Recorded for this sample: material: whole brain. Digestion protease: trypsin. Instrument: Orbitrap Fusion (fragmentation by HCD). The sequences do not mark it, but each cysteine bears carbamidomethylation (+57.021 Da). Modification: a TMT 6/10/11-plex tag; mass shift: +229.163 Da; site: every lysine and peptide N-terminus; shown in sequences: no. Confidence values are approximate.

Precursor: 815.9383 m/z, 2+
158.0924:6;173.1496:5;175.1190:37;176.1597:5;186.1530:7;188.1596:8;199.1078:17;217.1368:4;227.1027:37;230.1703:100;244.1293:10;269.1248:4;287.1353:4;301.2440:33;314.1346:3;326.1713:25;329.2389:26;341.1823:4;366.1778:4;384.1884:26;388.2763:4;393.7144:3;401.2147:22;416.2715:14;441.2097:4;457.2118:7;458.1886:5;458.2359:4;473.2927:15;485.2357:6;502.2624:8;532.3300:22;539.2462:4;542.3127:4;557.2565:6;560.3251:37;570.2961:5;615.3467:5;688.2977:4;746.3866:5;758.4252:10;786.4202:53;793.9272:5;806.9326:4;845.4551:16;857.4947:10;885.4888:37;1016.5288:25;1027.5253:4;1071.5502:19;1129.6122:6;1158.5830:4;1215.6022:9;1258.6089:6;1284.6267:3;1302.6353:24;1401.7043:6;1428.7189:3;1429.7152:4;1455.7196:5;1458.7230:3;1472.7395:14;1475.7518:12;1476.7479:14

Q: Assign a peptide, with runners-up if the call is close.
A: VSGSPEVMLTPER, 99%

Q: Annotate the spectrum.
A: y1 at 175.1190 | y3 at 401.2147 | y4 at 502.2624 | y5 at 615.3467 | y6 at 746.3866 | y7 at 845.4551 | y9 at 1071.5502 | y10 at 1158.5830 | y11 at 1215.6022 | y12 at 1302.6353 | b1 at 329.2389 | b2 at 416.2715 | b3 at 473.2927 | b4 at 560.3251 | b6 at 786.4202 | b7 at 885.4888 | b8 at 1016.5288 | b9 at 1129.6122 | y1-NH3 at 158.0924 | y2-NH3 at 287.1353 | y3-NH3 at 384.1884 | y4-NH3 at 485.2357 | y12-H2O at 1284.6267 | b4-H2O at 542.3127 | a1 at 301.2440 | a2 at 388.2763 | a4 at 532.3300 | a6 at 758.4252 | a7 at 857.4947 | precursor-H2O 2+ at 806.9326 | internal-TP at 199.1078 | internal-PE at 227.1027 | internal-SPE at 314.1346 | internal-PEV at 326.1713 | internal-PEVM at 457.2118 | internal-PEVML at 570.2961 | intact tag at 230.1703

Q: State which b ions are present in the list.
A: b1, b2, b3, b4, b6, b7, b8 and b9.

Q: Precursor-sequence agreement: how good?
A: Using the theoretical m/z of 815.9372, one obtains an error of +1.3 ppm.

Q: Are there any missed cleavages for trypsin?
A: Zero missed sites.